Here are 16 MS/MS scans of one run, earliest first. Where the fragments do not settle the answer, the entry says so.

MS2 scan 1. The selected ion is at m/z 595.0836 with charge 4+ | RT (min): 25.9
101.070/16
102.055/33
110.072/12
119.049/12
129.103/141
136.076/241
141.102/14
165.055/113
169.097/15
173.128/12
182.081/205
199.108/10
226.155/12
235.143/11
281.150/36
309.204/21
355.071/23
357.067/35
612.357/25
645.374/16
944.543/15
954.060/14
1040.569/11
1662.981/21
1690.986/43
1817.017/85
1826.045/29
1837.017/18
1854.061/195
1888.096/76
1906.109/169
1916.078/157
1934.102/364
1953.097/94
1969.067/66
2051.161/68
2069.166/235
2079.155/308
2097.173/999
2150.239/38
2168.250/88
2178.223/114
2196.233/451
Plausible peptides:
#1 KDGKKRKRSRKESYSVYVY (low)
Ions assigned:
- 182.081: y1
- 281.150: y2
- 612.357: b15+++
- 1934.102: b16
- 645.374: b16+++
- 2097.173: b17
- 2196.233: b18
- 1817.017: b15-H2O
- 1916.078: b16-H2O
- 2079.155: b17-H2O
- 1040.569: b17-NH3++
- 2178.223: b18-H2O
- 1906.109: a16
- 2069.166: a17
- 2168.250: a18
- 102.055: imm(E)
- 136.076: imm(Y)

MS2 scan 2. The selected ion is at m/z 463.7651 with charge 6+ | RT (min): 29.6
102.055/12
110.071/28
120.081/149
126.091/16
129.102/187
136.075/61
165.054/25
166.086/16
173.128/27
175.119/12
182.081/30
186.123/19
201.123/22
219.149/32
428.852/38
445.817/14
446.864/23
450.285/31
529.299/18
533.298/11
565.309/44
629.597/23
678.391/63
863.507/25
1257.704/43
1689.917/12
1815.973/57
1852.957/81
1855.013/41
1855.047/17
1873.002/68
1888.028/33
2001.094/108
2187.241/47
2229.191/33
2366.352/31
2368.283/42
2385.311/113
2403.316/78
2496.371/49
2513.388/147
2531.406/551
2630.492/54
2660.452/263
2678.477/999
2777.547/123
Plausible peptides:
#1 VFKTDRDRKERLIQEGKLDRKF (fairly high)
Ions assigned:
- 166.086: y1
- 450.285: y3
- 565.309: y4
- 678.391: y5
- 863.507: y7
- 2187.241: y17
- 2403.316: y19
- 2531.406: y20
- 2678.477: y21
- 2385.311: y19-H2O
- 2513.388: y20-H2O
- 1257.704: y20-NH3++
- 2660.452: y21-H2O
- 219.149: a2
- 2777.547: parent
- 186.123: int. GK
- 102.055: imm(E)
- 120.081: imm(F)

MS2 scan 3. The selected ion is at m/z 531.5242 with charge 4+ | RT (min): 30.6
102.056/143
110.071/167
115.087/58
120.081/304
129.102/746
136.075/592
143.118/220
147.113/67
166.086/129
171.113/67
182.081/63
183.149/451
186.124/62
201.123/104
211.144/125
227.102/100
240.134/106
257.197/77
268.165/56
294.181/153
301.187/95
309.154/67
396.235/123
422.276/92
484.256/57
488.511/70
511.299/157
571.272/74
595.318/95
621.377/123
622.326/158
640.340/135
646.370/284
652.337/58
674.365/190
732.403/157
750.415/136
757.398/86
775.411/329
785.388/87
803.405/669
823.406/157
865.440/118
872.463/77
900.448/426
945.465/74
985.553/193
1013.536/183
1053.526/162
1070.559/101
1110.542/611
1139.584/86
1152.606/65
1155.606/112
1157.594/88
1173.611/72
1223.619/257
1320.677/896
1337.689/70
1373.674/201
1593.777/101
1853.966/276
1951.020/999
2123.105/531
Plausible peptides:
#1 RKPEYEPIGSTDEAQKKF (high)
Ions assigned:
- 166.086: y1
- 294.181: y2
- 422.276: y3
- 621.377: y5
- 750.415: y6
- 865.440: y7
- 1053.526: y9
- 1110.542: y10
- 1223.619: y11
- 1320.677: y12
- 511.299: b4
- 674.365: b5
- 803.405: b6
- 1013.536: b8
- 1070.559: b9
- 1157.594: b10
- 1373.674: b12
- 732.403: y6-H2O
- 785.388: b6-H2O
- 1139.584: b10-H2O
- 646.370: a5
- 775.411: a6
- 143.118: int. IG-CO
- 171.113: int. IG
- 183.149: int. PI-CO
- 211.144: int. PI
- 227.102: int. PE
- 257.197: int. KK
- 268.165: int. PIG
- 571.272: int. PIGSTD
- 102.056: imm(E)
- 120.081: imm(F)
- 136.075: imm(Y)

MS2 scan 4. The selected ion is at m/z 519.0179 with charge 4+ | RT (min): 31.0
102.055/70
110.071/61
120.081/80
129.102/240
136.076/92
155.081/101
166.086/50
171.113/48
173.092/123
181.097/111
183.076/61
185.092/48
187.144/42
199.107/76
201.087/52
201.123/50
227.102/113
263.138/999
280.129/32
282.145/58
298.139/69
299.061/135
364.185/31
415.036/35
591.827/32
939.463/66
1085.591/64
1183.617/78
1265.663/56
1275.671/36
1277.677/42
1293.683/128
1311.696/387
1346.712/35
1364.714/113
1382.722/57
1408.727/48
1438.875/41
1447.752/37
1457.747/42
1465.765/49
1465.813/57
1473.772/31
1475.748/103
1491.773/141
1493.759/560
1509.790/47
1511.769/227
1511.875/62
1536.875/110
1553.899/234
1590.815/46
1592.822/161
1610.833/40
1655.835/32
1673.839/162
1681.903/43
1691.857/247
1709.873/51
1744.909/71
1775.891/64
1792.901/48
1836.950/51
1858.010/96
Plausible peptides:
#1 EAPEAKKQKVEGSEPTTPF (fairly high)
Ions assigned:
- 166.086: y1
- 263.138: y2
- 364.185: y3
- 1447.752: y13
- 201.087: b2
- 298.139: b3
- 1382.722: b13
- 1511.769: b14
- 1709.873: b16
- 183.076: b2-H2O
- 280.129: b3-H2O
- 1277.677: b12-H2O
- 1364.714: b13-H2O
- 1493.759: b14-H2O
- 1590.815: b15-H2O
- 1691.857: b16-H2O
- 1792.901: b17-H2O
- 102.055: a1
- 173.092: a2
- 171.113: int. PT-CO
- 181.097: int. PT-H2O
- 199.107: int. PT
- 227.102: int. PE
- 120.081: imm(F)

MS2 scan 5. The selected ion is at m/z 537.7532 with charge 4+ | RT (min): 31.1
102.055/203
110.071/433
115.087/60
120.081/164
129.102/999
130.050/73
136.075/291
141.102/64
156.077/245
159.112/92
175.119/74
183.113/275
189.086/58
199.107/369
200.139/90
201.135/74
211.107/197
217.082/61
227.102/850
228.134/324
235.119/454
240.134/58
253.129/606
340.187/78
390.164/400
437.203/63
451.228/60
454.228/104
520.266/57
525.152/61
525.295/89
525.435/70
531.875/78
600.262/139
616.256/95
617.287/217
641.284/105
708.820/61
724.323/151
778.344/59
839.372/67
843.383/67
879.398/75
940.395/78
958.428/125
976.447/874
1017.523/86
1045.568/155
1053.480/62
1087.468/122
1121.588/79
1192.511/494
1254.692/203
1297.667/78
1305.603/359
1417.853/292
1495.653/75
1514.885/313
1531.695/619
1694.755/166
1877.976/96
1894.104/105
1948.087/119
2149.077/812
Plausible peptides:
#1 LNPEYPELSEPTHNHHPH (high)
Ions assigned:
- 156.077: y1
- 253.129: y2
- 641.284: y5
- 778.344: y6
- 879.398: y7
- 976.447: y8
- 1192.511: y10
- 1305.603: y11
- 1531.695: y13
- 1694.755: y14
- 228.134: b2
- 454.228: b4
- 617.287: b5
- 843.383: b7
- 235.119: y2-H2O
- 958.428: y8-H2O
- 1087.468: y9-H2O
- 708.820: y12-H2O++
- 839.372: y14-NH3++
- 211.107: b2-NH3
- 437.203: b4-NH3
- 600.262: b5-NH3
- 200.139: a2
- 189.086: int. SE-CO
- 199.107: int. PT
- 217.082: int. SE
- 227.102: int. PE
- 340.187: int. PEL
- 390.164: int. PEY
- 616.256: int. PEYPE
- 724.323: int. PTHNHH
- 102.055: imm(E)
- 110.071: imm(H)
- 136.075: imm(Y)

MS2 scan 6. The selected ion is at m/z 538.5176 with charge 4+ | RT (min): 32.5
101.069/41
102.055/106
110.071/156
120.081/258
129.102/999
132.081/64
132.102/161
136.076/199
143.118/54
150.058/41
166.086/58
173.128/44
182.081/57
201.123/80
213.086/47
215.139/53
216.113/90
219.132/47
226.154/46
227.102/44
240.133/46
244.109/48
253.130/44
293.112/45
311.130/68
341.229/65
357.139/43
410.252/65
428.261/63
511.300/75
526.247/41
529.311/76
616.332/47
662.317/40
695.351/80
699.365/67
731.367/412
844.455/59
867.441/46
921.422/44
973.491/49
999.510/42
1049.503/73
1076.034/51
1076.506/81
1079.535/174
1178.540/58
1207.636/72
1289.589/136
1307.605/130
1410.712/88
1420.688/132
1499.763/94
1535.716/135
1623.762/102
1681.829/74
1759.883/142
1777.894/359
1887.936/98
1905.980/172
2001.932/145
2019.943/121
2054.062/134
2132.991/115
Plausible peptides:
#1 RLASTSDIEEKENRESSSL (high)
Ions assigned:
- 132.102: y1
- 219.132: y2
- 921.422: y8
- 1307.605: y11
- 1420.688: y12
- 1535.716: y13
- 341.229: b3
- 428.261: b4
- 529.311: b5
- 616.332: b6
- 731.367: b7
- 844.455: b8
- 973.491: b9
- 2019.943: b18
- 201.123: y2-H2O
- 1289.589: y11-H2O
- 410.252: b4-H2O
- 511.300: b5-H2O
- 2001.932: b18-H2O
- 1076.034: parent++
- 102.055: imm(E)

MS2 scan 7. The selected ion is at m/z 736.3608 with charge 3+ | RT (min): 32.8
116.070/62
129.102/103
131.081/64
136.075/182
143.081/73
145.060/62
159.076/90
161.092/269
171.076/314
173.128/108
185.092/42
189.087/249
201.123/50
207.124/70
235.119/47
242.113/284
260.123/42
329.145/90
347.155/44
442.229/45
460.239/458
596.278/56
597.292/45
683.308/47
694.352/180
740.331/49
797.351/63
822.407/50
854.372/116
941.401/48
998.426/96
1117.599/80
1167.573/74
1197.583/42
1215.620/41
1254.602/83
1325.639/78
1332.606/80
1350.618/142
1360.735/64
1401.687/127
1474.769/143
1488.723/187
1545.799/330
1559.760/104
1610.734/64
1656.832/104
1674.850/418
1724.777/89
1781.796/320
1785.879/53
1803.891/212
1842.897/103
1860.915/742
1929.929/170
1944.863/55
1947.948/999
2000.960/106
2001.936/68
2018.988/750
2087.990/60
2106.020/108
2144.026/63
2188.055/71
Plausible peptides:
#1 TSASGEEANSRPVVQPHPSGSL (high)
Ions assigned:
- 460.239: y5
- 597.292: y6
- 694.352: y7
- 822.407: y8
- 1117.599: y11
- 1360.735: y13
- 1474.769: y14
- 1545.799: y15
- 1674.850: y16
- 1803.891: y17
- 1860.915: y18
- 1947.948: y19
- 2018.988: y20
- 2106.020: y21
- 189.087: b2
- 260.123: b3
- 347.155: b4
- 201.123: y2-H2O
- 442.229: y5-H2O
- 1656.832: y16-H2O
- 1785.879: y17-H2O
- 1842.897: y18-H2O
- 1929.929: y19-H2O
- 2000.960: y20-H2O
- 2001.936: y20-NH3
- 2087.990: y21-H2O
- 171.076: b2-H2O
- 242.113: b3-H2O
- 329.145: b4-H2O
- 161.092: a2
- 131.081: int. SA-CO
- 145.060: int. SG
- 159.076: int. SA
- 185.092: int. PS
- 207.124: int. PH-CO
- 235.119: int. PH

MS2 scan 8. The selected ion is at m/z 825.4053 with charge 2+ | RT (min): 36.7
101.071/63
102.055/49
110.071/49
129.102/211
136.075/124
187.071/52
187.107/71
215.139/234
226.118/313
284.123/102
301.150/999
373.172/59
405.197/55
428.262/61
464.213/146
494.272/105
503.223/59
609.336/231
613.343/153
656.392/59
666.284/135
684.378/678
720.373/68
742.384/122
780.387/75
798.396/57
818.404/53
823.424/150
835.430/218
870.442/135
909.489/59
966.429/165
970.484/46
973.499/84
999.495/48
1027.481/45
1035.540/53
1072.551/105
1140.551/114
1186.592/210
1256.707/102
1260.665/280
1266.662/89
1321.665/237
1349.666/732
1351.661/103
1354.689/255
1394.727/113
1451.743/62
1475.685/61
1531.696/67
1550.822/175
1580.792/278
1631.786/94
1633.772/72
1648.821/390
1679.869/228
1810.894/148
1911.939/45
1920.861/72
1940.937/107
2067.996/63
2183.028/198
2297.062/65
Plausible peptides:
#1 RSQQLAPQYNYPQG (fairly high)
Ions assigned:
- 301.150: y3
- 464.213: y4
- 966.429: y8
- 613.343: b5
- 684.378: b6
- 909.489: b8
- 1072.551: b9
- 1186.592: b10
- 1349.666: b11
- 187.071: y2-NH3
- 284.123: y3-NH3
- 1475.685: y13-H2O
- 1321.665: a11
- 503.223: int. PQYN
- 666.284: int. PQYNY
- 101.071: imm(Q)
- 136.075: imm(Y)

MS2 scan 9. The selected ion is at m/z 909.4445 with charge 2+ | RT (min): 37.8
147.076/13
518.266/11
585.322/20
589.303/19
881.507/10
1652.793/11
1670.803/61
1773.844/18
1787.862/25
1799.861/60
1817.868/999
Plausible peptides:
#1 SSRSFTSGPGARISSSSF (low)
Ions assigned:
- 1652.793: b17
- 147.076: a2
- 1817.868: parent

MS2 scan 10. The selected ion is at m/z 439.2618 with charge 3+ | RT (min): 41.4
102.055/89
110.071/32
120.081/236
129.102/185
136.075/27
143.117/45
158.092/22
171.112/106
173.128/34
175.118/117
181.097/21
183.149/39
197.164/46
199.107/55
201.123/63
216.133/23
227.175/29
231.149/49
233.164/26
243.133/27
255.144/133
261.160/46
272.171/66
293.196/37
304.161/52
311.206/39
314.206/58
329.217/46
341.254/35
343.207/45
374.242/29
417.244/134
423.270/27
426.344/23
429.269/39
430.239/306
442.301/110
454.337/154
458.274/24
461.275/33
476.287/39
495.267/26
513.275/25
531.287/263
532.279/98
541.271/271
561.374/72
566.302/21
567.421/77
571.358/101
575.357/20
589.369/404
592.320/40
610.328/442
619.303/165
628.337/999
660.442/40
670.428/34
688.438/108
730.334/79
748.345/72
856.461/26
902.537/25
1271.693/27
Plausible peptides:
#1 KSILFVPTSAPR (high)
Ions assigned:
- 175.118: y1
- 272.171: y2
- 343.207: y3
- 430.239: y4
- 531.287: y5
- 628.337: y6
- 216.133: b2
- 329.217: b3
- 442.301: b4
- 589.369: b5
- 688.438: b6
- 158.092: y1-NH3
- 255.144: y2-NH3
- 513.275: y5-H2O
- 610.328: y6-H2O
- 856.461: y8-H2O
- 199.107: b2-NH3
- 311.206: b3-H2O
- 571.358: b5-H2O
- 670.428: b6-H2O
- 561.374: a5
- 660.442: a6
- 173.128: int. SI-CO
- 201.123: int. SI
- 227.175: int. IL
- 233.164: int. LF-CO
- 261.160: int. LF
- 314.206: int. SIL
- 374.242: int. ILF
- 461.275: int. SILF
- 120.081: imm(F)

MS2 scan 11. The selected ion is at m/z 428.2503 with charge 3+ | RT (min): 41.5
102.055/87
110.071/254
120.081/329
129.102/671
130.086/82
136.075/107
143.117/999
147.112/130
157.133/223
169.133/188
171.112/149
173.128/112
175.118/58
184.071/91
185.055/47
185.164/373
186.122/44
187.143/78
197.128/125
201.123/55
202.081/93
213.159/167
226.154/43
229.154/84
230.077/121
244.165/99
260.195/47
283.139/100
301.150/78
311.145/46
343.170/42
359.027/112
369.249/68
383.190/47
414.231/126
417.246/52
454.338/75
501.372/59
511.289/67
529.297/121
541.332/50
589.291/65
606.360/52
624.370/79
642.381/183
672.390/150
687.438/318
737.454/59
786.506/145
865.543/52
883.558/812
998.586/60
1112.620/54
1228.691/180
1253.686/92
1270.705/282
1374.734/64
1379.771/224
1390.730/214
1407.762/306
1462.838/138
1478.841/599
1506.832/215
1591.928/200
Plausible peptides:
#1 GINDPVADKLLK (high)
Ions assigned:
- 147.112: y1
- 260.195: y2
- 187.143: y3++
- 501.372: y4
- 687.438: y6
- 786.506: y7
- 883.558: y8
- 998.586: y9
- 1112.620: y10
- 171.112: b2
- 129.102: y1-H2O
- 130.086: y1-NH3
- 865.543: y8-H2O
- 143.117: a2
- 383.190: int. DPVA
- 414.231: int. VADK
- 511.289: int. PVADK
- 624.370: int. PVADKL

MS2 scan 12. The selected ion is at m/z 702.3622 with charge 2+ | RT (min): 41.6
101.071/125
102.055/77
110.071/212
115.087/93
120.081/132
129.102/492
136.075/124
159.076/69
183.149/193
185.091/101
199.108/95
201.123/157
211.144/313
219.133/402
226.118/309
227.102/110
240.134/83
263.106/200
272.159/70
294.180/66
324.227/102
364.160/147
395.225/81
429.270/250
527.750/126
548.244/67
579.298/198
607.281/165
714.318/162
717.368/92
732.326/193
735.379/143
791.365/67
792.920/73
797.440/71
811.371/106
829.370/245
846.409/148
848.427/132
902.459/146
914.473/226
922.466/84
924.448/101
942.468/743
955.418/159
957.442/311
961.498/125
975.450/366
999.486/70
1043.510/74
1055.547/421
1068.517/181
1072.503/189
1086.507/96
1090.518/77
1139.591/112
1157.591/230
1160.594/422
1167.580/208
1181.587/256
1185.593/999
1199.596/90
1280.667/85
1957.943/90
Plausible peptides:
#1 GSVPEHPSPSPLLS (fairly high)
Ions assigned:
- 219.133: y2
- 429.270: y4
- 797.440: y8
- 1160.594: y11
- 607.281: b6
- 791.365: b8
- 975.450: b10
- 1072.503: b11
- 1185.593: b12
- 201.123: y2-H2O
- 226.118: b3-H2O
- 957.442: b10-H2O
- 527.750: b11-H2O++
- 1167.580: b12-H2O
- 1280.667: b13-H2O
- 1157.591: a12
- 324.227: int. PLL
- 364.160: int. PEH
- 395.225: int. PSPL
- 548.244: int. PEHPS
- 102.055: imm(E)
- 110.071: imm(H)

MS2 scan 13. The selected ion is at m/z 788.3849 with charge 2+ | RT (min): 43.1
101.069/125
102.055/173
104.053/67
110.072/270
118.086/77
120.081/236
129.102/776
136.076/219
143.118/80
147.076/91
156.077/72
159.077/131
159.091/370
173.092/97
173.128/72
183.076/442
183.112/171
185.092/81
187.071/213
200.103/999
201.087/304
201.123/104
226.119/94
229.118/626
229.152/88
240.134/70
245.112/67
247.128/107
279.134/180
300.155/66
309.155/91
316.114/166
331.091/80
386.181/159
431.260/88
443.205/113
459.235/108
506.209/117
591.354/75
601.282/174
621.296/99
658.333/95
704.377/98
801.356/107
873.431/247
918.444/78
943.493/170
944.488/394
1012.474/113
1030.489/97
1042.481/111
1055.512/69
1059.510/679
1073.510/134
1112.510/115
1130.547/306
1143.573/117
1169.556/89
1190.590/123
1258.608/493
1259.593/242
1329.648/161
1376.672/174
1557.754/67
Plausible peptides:
#1 AQWGSKPSTSLDAEV (high)
Ions assigned:
- 118.086: y1
- 247.128: y2
- 918.444: y9
- 1190.590: y12
- 1376.672: y13
- 200.103: b2
- 386.181: b3
- 443.205: b4
- 658.333: b6
- 1030.489: b10
- 1143.573: b11
- 1258.608: b12
- 1329.648: b13
- 229.118: y2-H2O
- 300.155: y3-H2O
- 183.076: b2-NH3
- 1012.474: b10-H2O
- 621.296: b12-NH3++
- 316.114: int. DAE
- 459.235: int. WGSK
- 601.282: int. PSTSLD
- 102.055: imm(E)
- 159.091: imm(W)

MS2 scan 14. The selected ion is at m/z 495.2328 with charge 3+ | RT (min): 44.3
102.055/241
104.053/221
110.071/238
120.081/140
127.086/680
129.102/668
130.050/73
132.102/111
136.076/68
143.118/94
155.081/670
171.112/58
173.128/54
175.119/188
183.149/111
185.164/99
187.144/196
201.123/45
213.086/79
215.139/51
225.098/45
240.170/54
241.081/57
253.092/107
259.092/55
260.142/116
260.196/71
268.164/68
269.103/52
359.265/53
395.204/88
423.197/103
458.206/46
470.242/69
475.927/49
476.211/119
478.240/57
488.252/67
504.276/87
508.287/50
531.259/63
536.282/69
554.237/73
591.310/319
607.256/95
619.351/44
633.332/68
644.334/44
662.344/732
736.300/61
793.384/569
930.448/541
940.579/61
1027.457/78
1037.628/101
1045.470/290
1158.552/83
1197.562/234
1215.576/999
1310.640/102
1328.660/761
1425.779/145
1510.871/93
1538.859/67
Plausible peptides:
#1 KMSEMEEEMKVL (fairly high)
Ions assigned:
- 132.102: y1
- 359.265: y3
- 619.351: y5
- 260.142: b2
- 476.211: b4
- 607.256: b5
- 736.300: b6
- 458.206: b4-H2O
- 102.055: imm(E)
- 104.053: imm(M)
Another precursor seems to contribute: GPLGLDHMASSIER/3 at m/z 494.92, with b2 155.081, y1 175.119, b3 268.164, y4 504.276, y5 591.310, y6 662.344, y7 793.384, y8 930.448, y9 1045.470, y10 1158.552, y11 1215.576, y12 1328.660

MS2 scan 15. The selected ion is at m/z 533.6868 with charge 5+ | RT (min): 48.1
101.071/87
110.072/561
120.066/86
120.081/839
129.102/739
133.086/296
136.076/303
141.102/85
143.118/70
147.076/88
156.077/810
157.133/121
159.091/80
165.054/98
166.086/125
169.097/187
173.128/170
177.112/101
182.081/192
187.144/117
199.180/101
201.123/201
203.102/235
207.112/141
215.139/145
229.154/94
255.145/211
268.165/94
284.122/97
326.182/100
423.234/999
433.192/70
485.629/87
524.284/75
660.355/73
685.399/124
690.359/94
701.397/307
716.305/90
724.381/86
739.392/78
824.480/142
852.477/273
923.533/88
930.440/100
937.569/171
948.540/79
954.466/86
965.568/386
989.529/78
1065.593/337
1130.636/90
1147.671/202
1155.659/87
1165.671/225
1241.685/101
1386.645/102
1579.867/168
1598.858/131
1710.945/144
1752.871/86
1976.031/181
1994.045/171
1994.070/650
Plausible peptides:
#1 KLLSHC(+57.02)LLVTLASHHPADFTPAVH (high)
Ions assigned:
- 156.077: y1
- 255.145: y2
- 326.182: y3
- 423.234: y4
- 524.284: y5
- 954.466: y9
- 1386.645: y13
- 739.392: b6
- 852.477: b7
- 965.568: b8
- 1165.671: b10
- 1710.945: b15
- 1994.070: b18
- 948.540: b8-NH3
- 1147.671: b10-H2O
- 1976.031: b18-H2O
- 824.480: a7
- 937.569: a8
- 141.102: int. PA-CO
- 169.097: int. PA
- 173.128: int. LS-CO
- 187.144: int. TL-CO
- 201.123: int. LS
- 215.139: int. TL
- 268.165: int. PAV
- 284.122: int. PAD
- 433.192: int. ASHH
- 110.072: imm(H)
- 120.081: imm(F)

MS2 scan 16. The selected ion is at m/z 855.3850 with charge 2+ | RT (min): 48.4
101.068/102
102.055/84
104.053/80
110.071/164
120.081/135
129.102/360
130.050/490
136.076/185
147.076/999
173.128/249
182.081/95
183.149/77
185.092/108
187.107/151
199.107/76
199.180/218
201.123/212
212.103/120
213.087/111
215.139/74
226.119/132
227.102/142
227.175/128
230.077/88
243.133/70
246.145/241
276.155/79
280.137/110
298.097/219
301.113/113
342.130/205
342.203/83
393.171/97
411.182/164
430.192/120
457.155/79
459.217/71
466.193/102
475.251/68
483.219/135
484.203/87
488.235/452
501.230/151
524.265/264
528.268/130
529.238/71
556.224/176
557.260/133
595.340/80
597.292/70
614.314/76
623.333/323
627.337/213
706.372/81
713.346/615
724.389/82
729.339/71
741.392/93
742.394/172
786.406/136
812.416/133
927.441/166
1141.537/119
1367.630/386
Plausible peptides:
#1 SLNDALDSSNSMQTVQ (high)
Ions assigned:
- 147.076: y1
- 246.145: y2
- 475.251: y4
- 201.123: b2
- 430.192: b4
- 501.230: b5
- 614.314: b6
- 729.339: b7
- 130.050: y1-NH3
- 483.219: b5-H2O
- 484.203: b5-NH3
- 597.292: b6-NH3
- 173.128: a2
- 301.113: int. NDA
- 104.053: imm(M)

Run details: This one is from Mus musculus. Peptidomics of mouse enteroendocrine cells (FACS-purified NeuroD1/YFP-positive cells), gastrointestinal tissue and primary intestinal culture supernatants to identify novel gut-derived peptides. Designs include regional comparison along the gut, basal versus forskolin/IBMX/glucose-stimulated secretion, and lean versus high fat diet-fed mice. Selected candidate peptides were then tested in vivo for effects on glucose tolerance. Enzyme field: none; sample not digested. Recorded on Q Exactive.